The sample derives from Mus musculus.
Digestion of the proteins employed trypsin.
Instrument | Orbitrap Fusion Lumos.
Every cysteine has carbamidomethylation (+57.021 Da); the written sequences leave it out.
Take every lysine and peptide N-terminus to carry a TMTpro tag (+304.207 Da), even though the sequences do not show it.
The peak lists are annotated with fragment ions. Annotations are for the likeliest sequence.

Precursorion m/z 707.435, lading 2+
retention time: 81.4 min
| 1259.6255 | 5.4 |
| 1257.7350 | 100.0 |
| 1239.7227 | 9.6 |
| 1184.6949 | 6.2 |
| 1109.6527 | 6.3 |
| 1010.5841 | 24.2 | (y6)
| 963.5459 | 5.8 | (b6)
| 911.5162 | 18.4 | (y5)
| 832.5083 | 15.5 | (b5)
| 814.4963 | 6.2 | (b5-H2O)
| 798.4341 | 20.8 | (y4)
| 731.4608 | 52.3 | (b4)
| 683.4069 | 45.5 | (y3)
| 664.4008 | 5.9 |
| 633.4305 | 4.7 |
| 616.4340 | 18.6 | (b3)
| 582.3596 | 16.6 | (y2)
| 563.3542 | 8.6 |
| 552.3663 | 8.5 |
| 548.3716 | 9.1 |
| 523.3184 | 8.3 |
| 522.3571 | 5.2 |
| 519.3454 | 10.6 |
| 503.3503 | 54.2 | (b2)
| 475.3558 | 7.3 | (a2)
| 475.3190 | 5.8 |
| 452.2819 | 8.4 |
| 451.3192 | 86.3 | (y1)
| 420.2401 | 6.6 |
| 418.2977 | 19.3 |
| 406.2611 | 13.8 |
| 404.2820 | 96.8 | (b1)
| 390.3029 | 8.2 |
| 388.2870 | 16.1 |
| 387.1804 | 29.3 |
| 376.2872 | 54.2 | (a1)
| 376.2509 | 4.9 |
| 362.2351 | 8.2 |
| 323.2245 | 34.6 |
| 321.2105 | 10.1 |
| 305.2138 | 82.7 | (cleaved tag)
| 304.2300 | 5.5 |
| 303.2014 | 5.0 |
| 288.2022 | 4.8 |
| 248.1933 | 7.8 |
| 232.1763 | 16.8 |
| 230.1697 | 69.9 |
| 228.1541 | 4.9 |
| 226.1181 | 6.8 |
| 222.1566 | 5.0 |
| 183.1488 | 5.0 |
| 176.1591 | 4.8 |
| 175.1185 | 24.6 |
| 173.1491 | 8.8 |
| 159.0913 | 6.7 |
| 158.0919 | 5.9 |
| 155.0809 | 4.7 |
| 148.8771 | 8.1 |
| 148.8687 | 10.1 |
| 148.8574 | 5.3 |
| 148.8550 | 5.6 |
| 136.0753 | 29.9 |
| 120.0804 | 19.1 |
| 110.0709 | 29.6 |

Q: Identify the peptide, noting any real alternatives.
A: VVLDTMK (high, 99%)

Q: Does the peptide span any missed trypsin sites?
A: No site was missed.

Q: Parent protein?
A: KRR1 small subunit processome component homolog (Krr1, Q8BGA5), residues 204 to 210.

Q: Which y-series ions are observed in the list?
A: y1, y2, y3, y4, y5 and y6.

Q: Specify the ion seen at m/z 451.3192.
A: The peak at m/z 451.3192 is assigned to y1, which represents the last residue (K), charge 1+.